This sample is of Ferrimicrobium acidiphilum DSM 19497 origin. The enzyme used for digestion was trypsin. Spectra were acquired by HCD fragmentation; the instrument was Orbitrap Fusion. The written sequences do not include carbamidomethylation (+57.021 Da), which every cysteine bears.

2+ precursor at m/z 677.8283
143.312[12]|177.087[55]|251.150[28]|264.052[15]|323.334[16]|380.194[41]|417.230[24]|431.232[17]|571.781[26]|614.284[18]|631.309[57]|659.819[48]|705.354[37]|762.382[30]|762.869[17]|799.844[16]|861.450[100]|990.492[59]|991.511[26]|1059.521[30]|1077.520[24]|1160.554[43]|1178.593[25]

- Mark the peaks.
  177.087,y2
251.150,b2
380.194,b3
431.232,b8++
631.309,b12-H2O++
705.354,b6
762.382,b7
861.450,b8
990.492,b9
1059.521,b10-H2O
1077.520,b10
1160.554,b11-H2O

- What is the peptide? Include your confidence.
  #1 LHEPVEGVESTTG (0.99)

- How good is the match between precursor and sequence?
  Computed m/z 677.8279, giving +0.6 ppm error.